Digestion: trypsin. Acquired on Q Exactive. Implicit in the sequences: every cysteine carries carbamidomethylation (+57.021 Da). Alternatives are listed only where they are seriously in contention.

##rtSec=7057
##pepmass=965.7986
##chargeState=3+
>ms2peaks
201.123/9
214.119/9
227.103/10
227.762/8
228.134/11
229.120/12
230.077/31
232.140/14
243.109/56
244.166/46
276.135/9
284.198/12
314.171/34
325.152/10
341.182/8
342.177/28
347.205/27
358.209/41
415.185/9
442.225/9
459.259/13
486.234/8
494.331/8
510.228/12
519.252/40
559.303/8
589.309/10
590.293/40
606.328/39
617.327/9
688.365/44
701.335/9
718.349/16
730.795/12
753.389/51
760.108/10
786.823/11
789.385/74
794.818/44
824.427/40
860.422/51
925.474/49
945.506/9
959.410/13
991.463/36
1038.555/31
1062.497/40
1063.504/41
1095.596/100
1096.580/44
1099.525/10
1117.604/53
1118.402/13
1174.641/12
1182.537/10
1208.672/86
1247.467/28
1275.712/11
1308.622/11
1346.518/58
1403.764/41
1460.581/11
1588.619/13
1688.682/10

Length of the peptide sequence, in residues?
It has 25 residues.

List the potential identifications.
DNYDMNHLDEVNQVLGLTAFFTNPK (confidence 0.90)

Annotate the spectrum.
201.123: int. LD-CO | 214.119: int. VN | 228.134: int. QV | 229.120: int. LD | 230.077: b2 | 243.109: int. NQ | 244.166: y2 | 284.198: int. LGL | 341.182: y3-NH3 | 342.177: int. VNQ | 358.209: y3 | 442.225: y4-NH3 | 459.259: y4 | 589.309: y5-NH3 | 606.328: y5 | 730.795: b12²⁺ | 753.389: y6 | 794.818: b13²⁺ | 824.427: y7 | 925.474: y8 | 1038.555: y9 | 1095.596: y10 | 1118.402: b9 | 1208.672: y11 | 1247.467: b10 | 1346.518: b11 | 1460.581: b12 | 1588.619: b13